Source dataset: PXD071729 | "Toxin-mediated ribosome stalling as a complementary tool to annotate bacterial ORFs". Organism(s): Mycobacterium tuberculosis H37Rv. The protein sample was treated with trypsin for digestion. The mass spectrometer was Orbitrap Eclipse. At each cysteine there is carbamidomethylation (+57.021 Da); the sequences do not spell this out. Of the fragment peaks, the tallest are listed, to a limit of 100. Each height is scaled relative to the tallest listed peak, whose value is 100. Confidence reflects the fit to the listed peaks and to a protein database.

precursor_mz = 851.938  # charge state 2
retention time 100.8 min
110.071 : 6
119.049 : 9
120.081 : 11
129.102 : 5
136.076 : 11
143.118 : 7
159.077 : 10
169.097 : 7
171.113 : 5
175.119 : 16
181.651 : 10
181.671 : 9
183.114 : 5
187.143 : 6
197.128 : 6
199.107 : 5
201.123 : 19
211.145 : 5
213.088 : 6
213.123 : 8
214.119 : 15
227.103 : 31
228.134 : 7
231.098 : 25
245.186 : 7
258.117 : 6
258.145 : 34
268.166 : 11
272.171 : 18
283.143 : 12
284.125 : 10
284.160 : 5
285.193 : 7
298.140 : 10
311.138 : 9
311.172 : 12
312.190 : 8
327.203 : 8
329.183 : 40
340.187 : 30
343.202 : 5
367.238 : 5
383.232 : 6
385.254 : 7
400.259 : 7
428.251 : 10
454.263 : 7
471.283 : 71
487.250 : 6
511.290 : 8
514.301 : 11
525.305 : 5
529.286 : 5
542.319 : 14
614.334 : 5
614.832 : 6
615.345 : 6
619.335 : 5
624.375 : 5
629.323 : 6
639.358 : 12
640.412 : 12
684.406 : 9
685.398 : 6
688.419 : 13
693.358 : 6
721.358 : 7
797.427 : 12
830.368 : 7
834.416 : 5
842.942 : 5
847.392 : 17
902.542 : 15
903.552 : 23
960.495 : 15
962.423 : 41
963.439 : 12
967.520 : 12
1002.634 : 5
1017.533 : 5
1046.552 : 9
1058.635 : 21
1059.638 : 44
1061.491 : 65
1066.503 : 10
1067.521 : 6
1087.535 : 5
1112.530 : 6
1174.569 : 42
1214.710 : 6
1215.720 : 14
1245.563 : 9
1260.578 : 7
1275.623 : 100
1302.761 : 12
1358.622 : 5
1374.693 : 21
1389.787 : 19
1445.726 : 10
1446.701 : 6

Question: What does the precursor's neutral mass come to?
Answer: Evaluating 2 × (m/z − 1.00728) gives 1701.861 Da.

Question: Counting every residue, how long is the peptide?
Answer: 15 residues long.

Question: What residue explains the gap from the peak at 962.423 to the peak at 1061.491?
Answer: The peaks are 99.068 apart, matching valine (V) with residue mass 99.068.

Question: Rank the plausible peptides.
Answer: TGVAVTLVDW(+31.99)DELPR (confidence 0.90)

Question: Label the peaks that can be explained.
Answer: 159.077 b2, 175.119 y1, 228.134 int. GVA, 258.145 b3, 272.171 y2, 311.172 b4-H2O, 327.203 int. GVAV, 329.183 b4, 340.187 int. ELP, 385.254 y3, 400.259 a5, 428.251 b5, 511.290 b6-H2O, 514.301 y4, 624.375 b7-H2O, 629.323 y5, 830.368 y6-NH3, 847.392 y6, 962.423 y7, 1061.491 y8, 1174.569 y9, 1275.623 y10, 1374.693 y11, 1445.726 y12

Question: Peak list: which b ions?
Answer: b2, b3, b4 and b5.